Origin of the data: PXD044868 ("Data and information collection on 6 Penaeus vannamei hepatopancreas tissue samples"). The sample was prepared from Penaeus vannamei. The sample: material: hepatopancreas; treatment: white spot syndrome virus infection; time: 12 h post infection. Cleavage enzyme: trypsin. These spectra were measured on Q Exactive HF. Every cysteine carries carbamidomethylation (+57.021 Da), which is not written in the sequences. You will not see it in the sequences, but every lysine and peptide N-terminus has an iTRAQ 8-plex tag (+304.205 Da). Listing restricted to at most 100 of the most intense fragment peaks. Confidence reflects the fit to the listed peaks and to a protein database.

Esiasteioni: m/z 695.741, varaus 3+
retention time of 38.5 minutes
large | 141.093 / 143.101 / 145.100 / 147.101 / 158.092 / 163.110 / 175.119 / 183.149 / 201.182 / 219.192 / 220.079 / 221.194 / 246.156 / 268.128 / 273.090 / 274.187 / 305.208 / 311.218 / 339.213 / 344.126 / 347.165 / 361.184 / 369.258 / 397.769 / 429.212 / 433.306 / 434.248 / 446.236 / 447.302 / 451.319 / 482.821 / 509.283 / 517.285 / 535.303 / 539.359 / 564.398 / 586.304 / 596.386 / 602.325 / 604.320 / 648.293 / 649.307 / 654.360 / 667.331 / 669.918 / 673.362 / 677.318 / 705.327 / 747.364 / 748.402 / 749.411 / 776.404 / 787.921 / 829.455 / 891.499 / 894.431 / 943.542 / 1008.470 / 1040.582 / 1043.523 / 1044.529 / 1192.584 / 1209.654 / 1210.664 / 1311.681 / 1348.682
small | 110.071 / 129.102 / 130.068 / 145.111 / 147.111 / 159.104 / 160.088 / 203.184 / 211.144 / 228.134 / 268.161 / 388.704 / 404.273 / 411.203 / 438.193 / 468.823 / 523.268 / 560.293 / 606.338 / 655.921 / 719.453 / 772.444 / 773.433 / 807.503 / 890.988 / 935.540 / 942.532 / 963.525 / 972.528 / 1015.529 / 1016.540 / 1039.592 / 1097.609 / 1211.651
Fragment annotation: y1 at 175.119, y2 at 246.156, y3 at 361.184, y6 at 648.293, y7 at 747.364, y8 at 894.431, y9 at 1008.470, y11 at 1192.584, y13 at 1348.682, b1²⁺ at 369.258, b2²⁺ at 397.769, b3²⁺ at 447.302, b4²⁺ at 482.821, b5²⁺ at 539.359, b6²⁺ at 596.386, b7²⁺ at 669.918, b8²⁺ at 719.453, y1-NH3 at 158.092, internal GVA at 228.134, internal AINF at 446.236
Top hit: KGVAINFVTADDAR
Reliability: probable
Intensity explained: 27% | Bonds covered: 11 of 13 | Measured neutral mass: 2084.201 Da